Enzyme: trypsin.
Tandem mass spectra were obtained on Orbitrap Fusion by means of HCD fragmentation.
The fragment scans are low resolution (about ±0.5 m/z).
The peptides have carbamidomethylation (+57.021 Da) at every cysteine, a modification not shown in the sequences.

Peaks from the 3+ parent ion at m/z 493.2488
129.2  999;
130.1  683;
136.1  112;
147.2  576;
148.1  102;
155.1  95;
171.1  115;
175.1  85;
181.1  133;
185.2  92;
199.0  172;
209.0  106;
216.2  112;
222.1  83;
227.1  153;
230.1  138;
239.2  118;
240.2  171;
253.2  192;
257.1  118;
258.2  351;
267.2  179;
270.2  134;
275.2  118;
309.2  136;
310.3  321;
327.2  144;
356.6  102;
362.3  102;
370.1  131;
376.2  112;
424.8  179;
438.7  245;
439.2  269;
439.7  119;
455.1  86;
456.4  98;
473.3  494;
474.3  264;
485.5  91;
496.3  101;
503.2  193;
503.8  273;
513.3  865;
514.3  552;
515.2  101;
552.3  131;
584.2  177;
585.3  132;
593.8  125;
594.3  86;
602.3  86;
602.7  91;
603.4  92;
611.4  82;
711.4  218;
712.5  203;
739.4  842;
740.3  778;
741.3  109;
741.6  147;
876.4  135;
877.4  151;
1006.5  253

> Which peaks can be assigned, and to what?
- y1-H2O, 129.2
- y1, 147.2
- b2-NH3, 253.2
- b4²⁺ or y2-H2O, 257.1
- y2-NH3, 258.2
- b2, 270.2
- y2, 275.2
- y6²⁺ or b6²⁺, 370.1
- y3, 376.2
- y4, 473.3
- b8²⁺, 503.2
- b4, 513.3
- y5, 602.3
- y6 or b6, 739.4
- b7, 876.4

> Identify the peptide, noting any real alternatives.
IRENPEHEPTQK
Est. probability: 99%

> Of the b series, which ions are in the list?
b2, b4, b7 and b8.